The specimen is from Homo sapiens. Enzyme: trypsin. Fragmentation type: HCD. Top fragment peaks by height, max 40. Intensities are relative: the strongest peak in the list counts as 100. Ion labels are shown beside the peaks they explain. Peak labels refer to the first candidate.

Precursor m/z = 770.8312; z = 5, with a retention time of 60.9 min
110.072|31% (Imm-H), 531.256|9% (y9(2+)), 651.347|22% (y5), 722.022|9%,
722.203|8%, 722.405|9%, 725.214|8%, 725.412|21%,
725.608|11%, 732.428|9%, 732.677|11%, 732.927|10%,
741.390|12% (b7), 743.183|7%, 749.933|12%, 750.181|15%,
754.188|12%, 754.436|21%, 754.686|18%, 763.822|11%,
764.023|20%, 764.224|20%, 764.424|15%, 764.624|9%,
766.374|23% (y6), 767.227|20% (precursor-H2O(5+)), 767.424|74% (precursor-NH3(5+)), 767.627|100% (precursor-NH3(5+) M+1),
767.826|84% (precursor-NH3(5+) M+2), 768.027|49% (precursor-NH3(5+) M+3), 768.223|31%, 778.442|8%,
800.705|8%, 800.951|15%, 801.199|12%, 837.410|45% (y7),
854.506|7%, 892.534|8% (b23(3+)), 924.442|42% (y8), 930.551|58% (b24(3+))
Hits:
#1 LDIAGRDITRYLIKLLLLRGYAFNHSADFETVR, 60%
Neutral mass: 3849.120 Da